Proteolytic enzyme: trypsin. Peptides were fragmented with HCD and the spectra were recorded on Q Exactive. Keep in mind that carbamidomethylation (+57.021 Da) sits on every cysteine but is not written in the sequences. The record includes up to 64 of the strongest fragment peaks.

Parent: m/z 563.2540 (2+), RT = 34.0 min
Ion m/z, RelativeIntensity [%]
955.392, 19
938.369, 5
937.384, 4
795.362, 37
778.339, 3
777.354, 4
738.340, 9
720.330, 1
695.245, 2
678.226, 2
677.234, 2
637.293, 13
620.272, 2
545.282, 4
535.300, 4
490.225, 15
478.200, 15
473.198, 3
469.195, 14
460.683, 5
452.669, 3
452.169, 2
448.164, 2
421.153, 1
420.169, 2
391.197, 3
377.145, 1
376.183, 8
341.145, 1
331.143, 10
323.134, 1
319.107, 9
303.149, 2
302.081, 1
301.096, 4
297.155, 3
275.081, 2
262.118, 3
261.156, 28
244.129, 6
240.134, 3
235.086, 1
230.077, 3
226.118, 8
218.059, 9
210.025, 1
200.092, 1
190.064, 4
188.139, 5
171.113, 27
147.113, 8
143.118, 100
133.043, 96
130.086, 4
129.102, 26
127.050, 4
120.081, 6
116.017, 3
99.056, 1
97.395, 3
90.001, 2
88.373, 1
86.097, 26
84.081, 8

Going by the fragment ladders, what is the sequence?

Precursor record: m/z 563.2540 | charge 2+ | neutral mass 1124.493 Da.

For the y series, read from the C-terminus and start from water plus a proton (19.018):
y1 147.113: +128.095 = K
y2 261.156: +114.043 = N
y3 376.183: +115.027 = D
y4 490.225: +114.042 = N
y5 637.293: +147.068 = F
y6 738.340: +101.047 = T
y7 795.362: +57.022 = G
y8 955.392: +160.030 = C(+57.02)
How far from the last y ion to MH+? 170.11 = possibly A + V, or G + L/I (order not shown)

The b series is read from the N-terminus and starts from a proton (1.007):
b2 171.113: +170.106 = possibly A + V, or G + L/I (order not shown)
b3 331.143: +160.030 = C(+57.02)

Reading, N- to C-terminus: [170.106]CGTFNDNK (unresolved stretches are given as masses).

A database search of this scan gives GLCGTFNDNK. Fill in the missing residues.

170.106: GL, 170.106 by calculation
The peptide's calculated mass is 1124.492 Da.

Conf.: confident
Peak identities:
147.113: y1
261.156: y2
376.183: y3
490.225: y4
637.293: y5
738.340: y6
795.362: y7
955.392: y8
478.200: y8++
171.113: b2
331.143: b3
129.102: y1-H2O
130.086: y1-NH3
244.129: y2-NH3
473.198: y4-NH3
620.272: y5-NH3
720.330: y6-H2O
777.354: y7-H2O
778.339: y7-NH3
937.384: y8-H2O
938.369: y8-NH3
469.195: y8-H2O++
143.118: a2
303.149: a3
190.064: internal-CG-CO
218.059: internal-CG
230.077: internal-ND
262.118: internal-FN
301.096: internal-CGT-H2O
319.107: internal-CGT
377.145: internal-FND
84.081: imm(K-NH3)
86.097: imm(L/I)
120.081: imm(F)
133.043: imm(C(cam))